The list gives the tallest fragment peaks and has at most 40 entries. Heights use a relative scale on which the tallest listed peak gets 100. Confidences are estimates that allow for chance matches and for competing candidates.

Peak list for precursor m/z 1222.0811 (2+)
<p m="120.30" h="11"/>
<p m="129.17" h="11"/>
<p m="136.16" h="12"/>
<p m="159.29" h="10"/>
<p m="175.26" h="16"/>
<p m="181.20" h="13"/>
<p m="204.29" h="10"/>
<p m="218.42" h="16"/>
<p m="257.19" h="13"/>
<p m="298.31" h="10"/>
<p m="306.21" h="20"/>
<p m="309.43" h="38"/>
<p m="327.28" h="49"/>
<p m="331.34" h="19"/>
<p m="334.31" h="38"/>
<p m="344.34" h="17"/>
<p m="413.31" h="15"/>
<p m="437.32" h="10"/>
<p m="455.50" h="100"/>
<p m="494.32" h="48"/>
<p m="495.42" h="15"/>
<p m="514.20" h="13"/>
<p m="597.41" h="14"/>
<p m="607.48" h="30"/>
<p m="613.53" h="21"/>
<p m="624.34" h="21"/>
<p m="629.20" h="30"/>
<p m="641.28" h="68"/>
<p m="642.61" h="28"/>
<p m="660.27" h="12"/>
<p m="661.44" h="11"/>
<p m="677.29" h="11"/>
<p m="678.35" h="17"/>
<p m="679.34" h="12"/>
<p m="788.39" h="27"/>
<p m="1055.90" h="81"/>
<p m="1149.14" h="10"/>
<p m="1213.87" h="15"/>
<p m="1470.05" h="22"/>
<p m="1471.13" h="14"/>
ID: FWPTQQWPAEDTDYAIYLAK
P(correct): 90%
Formula: C117H159N25O33; Precursor mass error: -2.3 ppm; Explained intensity: 47%; Bond coverage: 9 of 19; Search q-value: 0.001; Source protein: Regulator of G-protein signaling 9 (Rgs9, O54828); Location: 108-127; Organism: Mus musculus; Cleavage: one end was not made by the enzyme
Fragment assignments: 129.17 is y1-H2O; 136.16 is imm Y; 159.29 is imm W; 218.42 is y2; 306.21 is a2; 331.34 is y3; 334.31 is b2; 413.31 is b3-H2O; 494.32 is y4; 495.42 is y4 isotope; 514.20 is b4-H2O; 607.48 is y5; 642.61 is y11-H2O(2+) or b5-H2O; 660.27 is b5; 678.35 is y6; 788.39 is b6; 1055.90 is y18(2+); 1470.05 is y13; 1471.13 is y13 isotope

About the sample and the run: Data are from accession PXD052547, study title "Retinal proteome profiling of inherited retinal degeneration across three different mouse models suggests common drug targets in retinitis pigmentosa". Sample: Mus musculus. The study profiles the retinal proteome of three inherited retinal degeneration mouse models (rd10, RhoP23H/WT and Rpe65 knockout) against age- and sex-matched wild-type mice to find shared disease pathways and drug targets in retinitis pigmentosa. Cohorts were raised at two institutions and measured in three facilities with data-dependent or data-independent acquisition. The runs here are P23H heterozygous retinas from one data-dependent acquisition cohort. Sample details: material: retina; genotype: RhoP23H/WT heterozygous; health: retinitis pigmentosa model (autosomal dominant). Enzyme used for proteolysis: trypsin. Spectra were acquired by HCD fragmentation; the instrument was Orbitrap Fusion Lumos. The fragment scans are low resolution (about ±0.5 m/z).